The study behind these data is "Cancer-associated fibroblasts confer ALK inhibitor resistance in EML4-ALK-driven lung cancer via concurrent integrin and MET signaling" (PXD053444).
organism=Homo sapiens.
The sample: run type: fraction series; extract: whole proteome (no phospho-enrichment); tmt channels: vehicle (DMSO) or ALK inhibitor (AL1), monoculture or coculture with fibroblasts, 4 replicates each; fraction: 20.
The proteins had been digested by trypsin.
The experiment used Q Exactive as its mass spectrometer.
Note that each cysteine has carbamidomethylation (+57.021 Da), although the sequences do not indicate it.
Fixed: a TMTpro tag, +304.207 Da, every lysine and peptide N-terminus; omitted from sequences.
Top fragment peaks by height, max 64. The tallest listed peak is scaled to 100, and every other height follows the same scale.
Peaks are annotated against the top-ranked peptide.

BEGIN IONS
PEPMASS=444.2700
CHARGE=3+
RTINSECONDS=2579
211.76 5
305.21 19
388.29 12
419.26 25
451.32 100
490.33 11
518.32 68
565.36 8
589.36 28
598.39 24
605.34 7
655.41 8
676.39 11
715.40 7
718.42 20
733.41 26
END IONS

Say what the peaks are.
305.21 [cleaved tag], 419.26 [b2], 451.32 [y1], 490.33 [a3], 518.32 [b3], 589.36 [b4], 598.39 [y2], 655.41 [y3], 676.39 [b5], 715.40 [b6-H2O], 733.41 [b6]

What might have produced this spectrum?
1. GGVASGFK, secure, 99%